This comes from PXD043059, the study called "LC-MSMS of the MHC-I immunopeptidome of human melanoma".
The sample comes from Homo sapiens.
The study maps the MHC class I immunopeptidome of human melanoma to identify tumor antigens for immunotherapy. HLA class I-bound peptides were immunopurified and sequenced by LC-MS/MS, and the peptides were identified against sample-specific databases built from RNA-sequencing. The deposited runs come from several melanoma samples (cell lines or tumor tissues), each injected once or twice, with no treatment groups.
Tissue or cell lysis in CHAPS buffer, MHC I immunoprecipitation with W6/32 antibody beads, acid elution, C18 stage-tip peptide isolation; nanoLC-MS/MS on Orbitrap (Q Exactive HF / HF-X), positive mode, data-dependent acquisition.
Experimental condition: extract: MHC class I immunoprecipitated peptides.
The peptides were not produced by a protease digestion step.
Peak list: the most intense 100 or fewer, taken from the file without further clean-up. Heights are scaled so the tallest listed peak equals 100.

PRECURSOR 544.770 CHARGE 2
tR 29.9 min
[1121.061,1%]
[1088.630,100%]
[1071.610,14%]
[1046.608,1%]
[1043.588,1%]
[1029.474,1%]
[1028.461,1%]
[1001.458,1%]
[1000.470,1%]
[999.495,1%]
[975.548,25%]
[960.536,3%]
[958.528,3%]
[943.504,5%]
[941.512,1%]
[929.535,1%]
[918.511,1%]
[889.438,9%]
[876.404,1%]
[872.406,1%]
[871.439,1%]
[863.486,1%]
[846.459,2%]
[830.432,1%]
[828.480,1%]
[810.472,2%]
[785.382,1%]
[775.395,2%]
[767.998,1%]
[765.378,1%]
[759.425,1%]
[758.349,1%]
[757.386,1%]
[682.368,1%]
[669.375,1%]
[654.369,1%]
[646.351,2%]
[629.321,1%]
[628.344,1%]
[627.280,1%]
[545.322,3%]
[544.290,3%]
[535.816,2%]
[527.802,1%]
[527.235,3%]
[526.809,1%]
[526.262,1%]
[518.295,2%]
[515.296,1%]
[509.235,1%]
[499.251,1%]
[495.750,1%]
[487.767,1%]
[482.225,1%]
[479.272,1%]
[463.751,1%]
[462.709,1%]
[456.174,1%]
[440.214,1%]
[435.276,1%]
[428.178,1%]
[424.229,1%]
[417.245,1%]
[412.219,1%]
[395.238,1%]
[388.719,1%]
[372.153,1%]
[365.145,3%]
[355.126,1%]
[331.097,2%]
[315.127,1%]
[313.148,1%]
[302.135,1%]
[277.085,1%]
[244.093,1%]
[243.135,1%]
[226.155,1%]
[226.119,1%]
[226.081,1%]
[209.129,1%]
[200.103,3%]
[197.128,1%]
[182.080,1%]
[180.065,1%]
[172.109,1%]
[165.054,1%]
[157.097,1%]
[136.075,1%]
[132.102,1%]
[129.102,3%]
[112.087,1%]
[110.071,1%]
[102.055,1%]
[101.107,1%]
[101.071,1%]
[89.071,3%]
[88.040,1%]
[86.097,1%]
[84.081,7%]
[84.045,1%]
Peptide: AQNEQTREL
Probability correct: 90%
Elemental formula: C43H73N15O18; Intensity explained: 11%; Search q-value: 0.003; Source protein: Kinesin-like protein KIF3C (KIF3C, O14782); Organism: Homo sapiens; Precursor neutral mass: 1087.525 Da; Residues whose order the peaks leave open: A1-Q2, R7-E8
Assignments:
E-H2O immonium	84.045
L/I immonium	86.097
Q immonium	101.071
E immonium	102.055
R-NH3 immonium	112.087
y1	132.102
a2	172.109
b2	200.103
y2-H2O	243.135
y3	417.245
y4	518.295
y5-H2O	628.344
y5-NH3	629.321
y5	646.351
y6-H2O	757.386
y6	775.395
y7-H2O	871.439
y7-NH3	872.406
y7	889.438
y8-H2O	999.495
y8-NH3	1000.470